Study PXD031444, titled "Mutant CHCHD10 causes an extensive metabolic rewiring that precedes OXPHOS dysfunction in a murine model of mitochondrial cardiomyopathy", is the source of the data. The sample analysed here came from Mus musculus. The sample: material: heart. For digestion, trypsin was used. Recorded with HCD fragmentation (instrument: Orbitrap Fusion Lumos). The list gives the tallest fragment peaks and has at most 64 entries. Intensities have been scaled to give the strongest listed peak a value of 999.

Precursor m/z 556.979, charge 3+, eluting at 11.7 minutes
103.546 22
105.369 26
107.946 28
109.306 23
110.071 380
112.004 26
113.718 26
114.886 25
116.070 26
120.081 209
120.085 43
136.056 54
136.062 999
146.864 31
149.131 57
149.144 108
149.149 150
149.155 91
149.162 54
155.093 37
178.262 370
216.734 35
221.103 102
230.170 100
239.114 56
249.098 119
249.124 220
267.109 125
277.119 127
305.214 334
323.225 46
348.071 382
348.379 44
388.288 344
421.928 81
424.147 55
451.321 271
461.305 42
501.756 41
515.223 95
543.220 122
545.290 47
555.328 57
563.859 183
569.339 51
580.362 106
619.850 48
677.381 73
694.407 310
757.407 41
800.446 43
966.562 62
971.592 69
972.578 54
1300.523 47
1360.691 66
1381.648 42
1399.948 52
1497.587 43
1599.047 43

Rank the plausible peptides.
1. FEEHK[+304.2071]NEK[+304.2071] (prob. 99%)

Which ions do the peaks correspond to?
110.07 [imm. H] | 120.08 [imm. F] | 249.12 [a2+] | 277.12 [b2+] | 305.21 [intact tag] | 421.93 [y5+++] | 451.32 [y1+] | 515.22 [a4+] | 543.22 [b4+] | 545.29 [b6++] | 563.86 [y4++] | 580.36 [y2+] | 677.38 [y3-NH3+] | 694.41 [y3+]